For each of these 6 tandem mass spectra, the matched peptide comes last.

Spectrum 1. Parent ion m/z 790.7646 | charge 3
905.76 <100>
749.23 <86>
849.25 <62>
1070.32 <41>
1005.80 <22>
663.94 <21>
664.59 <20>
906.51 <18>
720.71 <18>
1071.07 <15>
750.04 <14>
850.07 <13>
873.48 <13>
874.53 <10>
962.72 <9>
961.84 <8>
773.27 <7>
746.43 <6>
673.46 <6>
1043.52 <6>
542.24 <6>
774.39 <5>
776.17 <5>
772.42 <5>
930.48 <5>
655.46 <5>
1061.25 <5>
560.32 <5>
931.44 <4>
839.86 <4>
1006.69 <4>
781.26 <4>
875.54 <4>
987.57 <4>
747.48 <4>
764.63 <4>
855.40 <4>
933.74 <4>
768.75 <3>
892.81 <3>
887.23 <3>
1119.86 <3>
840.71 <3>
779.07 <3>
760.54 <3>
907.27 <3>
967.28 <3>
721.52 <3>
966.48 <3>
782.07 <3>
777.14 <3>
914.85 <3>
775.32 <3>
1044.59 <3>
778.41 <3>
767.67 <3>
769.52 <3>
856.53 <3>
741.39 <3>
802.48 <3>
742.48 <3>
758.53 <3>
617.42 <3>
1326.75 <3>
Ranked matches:
1. MVESLLEAGLPEIIKENLSQR selected as M+1, probability 90%
Elemental formula: C103H177N27O34S
Assignments:
* 560.32 = b5
* 617.42 = y5
* 663.94 = y11^2
* 673.46 = b6
* 720.71 = y12^2
* 746.43 = y6
* 747.48 = y6+i
* 749.23 = y13^2
* 802.48 = b7
* 849.25 = y15^2
* 873.48 = b8
* 874.53 = y7
* 875.54 = y7+i
* 905.76 = y16^2
* 930.48 = b9
* 987.57 = y8
* 1005.80 = y18^2
* 1043.52 = b10
* 1044.59 = b10+i
* 1070.32 = y19^2
* 1326.75 = y11

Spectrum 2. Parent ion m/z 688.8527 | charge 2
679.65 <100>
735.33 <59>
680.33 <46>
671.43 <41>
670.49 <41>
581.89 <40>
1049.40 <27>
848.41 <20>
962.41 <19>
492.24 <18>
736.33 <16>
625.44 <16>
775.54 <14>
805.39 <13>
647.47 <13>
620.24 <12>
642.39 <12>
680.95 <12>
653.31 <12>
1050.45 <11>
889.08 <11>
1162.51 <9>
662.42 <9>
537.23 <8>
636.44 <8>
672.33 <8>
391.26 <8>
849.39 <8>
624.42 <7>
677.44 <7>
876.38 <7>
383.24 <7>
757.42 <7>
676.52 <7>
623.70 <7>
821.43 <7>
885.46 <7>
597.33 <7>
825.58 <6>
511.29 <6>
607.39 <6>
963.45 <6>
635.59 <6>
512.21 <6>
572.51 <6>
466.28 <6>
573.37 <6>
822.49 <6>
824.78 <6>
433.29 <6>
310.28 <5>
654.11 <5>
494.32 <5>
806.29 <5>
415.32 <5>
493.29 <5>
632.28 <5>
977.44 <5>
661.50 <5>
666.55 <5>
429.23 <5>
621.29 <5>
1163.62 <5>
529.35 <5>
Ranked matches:
1. LTLSNIDQTSER, probability 99%
Elemental formula: C56H97N17O23; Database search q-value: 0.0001
Assignments:
* 310.28 = b3-H2O
* 391.26 = y3
* 415.32 = b4
* 492.24 = y4
* 493.29 = y4+i
* 511.29 = b5-H2O
* 529.35 = b5
* 581.89 = y10^2
* 620.24 = y5
* 621.29 = y5+i
* 624.42 = b6-H2O
* 625.44 = b6-NH3
* 632.28 = y11^2
* 642.39 = b6
* 679.65 = prec-H2O^2
* 735.33 = y6
* 736.33 = y6+i
* 757.42 = b7
* 848.41 = y7
* 849.39 = y7+i
* 885.46 = b8
* 962.41 = y8
* 963.45 = y8+i
* 1049.40 = y9
* 1050.45 = y9+i
* 1162.51 = y10
* 1163.62 = y10+i

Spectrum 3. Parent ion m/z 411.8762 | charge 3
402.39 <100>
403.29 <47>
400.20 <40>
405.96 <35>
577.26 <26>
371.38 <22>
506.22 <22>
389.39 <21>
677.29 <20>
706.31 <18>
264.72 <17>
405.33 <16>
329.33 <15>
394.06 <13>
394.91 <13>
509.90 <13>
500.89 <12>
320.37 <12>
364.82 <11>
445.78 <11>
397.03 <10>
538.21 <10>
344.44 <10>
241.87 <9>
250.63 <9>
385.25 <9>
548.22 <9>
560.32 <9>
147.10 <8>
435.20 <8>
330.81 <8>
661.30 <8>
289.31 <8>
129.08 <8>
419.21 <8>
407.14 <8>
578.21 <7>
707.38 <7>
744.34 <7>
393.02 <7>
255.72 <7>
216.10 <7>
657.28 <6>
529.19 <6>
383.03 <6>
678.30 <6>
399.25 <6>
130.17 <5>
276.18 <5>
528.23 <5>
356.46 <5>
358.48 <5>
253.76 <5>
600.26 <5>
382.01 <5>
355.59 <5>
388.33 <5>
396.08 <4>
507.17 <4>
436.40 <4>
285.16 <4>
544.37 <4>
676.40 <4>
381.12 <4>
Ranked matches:
1. SKQPSEAVMEK, probability 99%
Elemental formula: C51H88N14O19S; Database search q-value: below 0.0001
Assignments:
* 129.08 = y1-H2O
* 147.10 = y1
* 216.10 = b2
* 264.72 = b5^2
* 276.18 = y2
* 289.31 = y5^2
* 329.33 = b6^2
* 364.82 = b7^2
* 397.03 = y7^2
* 405.33 = b8-H2O^2
* 405.96 = prec-H2O^3
* 445.78 = y8^2
* 500.89 = y9-H2O^2
* 506.22 = y4
* 507.17 = y4+i
* 509.90 = y9^2
* 528.23 = b5
* 544.37 = b10^2
* 577.26 = y5
* 578.21 = y5+i
* 657.28 = b6
* 706.31 = y6
* 707.38 = y6+i

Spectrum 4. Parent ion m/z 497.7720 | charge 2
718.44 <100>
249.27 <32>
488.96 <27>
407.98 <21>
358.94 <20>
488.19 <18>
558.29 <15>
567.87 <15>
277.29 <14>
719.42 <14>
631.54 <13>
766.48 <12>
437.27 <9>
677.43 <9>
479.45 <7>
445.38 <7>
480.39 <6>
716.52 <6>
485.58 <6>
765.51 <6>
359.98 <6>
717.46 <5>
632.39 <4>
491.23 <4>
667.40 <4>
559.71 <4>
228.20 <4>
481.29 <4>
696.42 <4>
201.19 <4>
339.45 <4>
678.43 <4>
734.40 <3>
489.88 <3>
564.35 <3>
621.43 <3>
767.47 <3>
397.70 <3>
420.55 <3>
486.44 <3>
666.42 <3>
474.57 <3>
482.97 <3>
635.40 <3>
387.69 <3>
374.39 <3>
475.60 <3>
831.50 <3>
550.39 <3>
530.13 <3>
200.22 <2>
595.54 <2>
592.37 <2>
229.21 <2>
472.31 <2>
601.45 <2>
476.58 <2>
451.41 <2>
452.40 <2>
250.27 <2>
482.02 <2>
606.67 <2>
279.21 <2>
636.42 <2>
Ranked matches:
1. YIC[Carbamidomethyl]LANLK, probability 95%
Elemental formula: C45H75N11O12S; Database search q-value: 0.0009; Species: Magallana gigas
Assignments:
* 249.27 = a2
* 277.29 = b2
* 374.39 = y3
* 437.27 = b3
* 445.38 = y4
* 488.96 = prec-H2O^2
* 550.39 = b4
* 558.29 = y5
* 621.43 = b5
* 718.44 = y6
* 719.42 = y6+i

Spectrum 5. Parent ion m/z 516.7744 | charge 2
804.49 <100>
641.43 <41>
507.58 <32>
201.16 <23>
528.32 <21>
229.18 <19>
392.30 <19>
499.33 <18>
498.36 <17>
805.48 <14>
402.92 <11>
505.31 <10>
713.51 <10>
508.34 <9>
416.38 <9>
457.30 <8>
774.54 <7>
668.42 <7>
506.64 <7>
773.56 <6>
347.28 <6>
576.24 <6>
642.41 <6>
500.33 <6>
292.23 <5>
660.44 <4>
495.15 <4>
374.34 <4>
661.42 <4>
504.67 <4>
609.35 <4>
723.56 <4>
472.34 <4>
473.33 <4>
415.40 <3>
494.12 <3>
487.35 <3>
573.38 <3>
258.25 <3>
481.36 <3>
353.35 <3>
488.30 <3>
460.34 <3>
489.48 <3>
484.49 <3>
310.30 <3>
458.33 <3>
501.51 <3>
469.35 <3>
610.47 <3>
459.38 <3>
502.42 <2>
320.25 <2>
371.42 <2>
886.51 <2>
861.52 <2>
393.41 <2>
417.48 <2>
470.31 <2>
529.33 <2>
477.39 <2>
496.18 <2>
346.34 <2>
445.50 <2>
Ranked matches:
1. DLYIAFYK, probability 99%
Elemental formula: C52H73N9O13; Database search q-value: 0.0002; Species: Magallana gigas
Assignments:
* 201.16 = a2
* 229.18 = b2
* 292.23 = y2-H2O
* 310.30 = y2
* 392.30 = b3
* 393.41 = b3+i
* 402.92 = y6^2
* 457.30 = y3
* 458.33 = y3+i
* 487.35 = b4-H2O
* 505.31 = b4
* 507.58 = prec-H2O^2
* 528.32 = y4
* 529.33 = y4+i
* 641.43 = y5
* 642.41 = y5+i
* 723.56 = b6
* 804.49 = y6
* 805.48 = y6+i
* 886.51 = b7

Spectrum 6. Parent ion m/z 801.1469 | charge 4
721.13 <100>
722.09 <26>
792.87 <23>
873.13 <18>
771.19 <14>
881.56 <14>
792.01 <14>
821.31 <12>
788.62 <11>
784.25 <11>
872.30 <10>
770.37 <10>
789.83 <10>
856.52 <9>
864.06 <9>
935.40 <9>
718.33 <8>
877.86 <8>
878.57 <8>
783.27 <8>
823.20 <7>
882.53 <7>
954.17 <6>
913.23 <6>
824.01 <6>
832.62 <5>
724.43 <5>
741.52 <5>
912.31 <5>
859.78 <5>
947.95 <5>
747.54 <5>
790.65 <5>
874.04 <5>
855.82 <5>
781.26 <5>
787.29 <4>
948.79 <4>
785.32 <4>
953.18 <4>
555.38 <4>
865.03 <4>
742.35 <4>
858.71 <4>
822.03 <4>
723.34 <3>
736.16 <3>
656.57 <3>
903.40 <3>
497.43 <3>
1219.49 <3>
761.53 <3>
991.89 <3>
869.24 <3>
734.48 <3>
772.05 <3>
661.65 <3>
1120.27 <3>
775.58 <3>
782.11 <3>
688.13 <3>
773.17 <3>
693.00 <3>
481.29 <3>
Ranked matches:
1. KSEPIYDEAGENNNTVPSVRPPVYTEPAK, probability 90%
Elemental formula: C140H217N37O49; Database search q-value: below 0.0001
Assignments:
* 555.38 = b5
* 718.33 = b6
* 721.13 = y13^2
* 770.37 = y14^2
* 821.31 = y15^2
* 872.30 = b16-H2O^2
* 881.56 = b16^2
* 935.40 = y17^2
* 1219.49 = b11

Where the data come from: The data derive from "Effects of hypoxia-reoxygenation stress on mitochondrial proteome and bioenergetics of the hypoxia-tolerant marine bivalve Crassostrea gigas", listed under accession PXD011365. The origin of the sample is Magallana gigas. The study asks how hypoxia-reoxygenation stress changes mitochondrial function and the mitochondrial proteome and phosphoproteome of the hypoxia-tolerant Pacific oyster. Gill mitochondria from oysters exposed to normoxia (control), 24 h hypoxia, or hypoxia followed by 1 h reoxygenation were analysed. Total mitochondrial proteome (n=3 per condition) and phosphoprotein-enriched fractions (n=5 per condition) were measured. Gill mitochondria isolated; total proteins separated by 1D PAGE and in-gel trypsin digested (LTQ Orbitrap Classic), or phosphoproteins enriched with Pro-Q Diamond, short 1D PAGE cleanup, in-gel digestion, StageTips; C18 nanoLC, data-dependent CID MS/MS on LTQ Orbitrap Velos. Protein cleavage by trypsin. The fragment scans are low resolution (about ±0.5 m/z).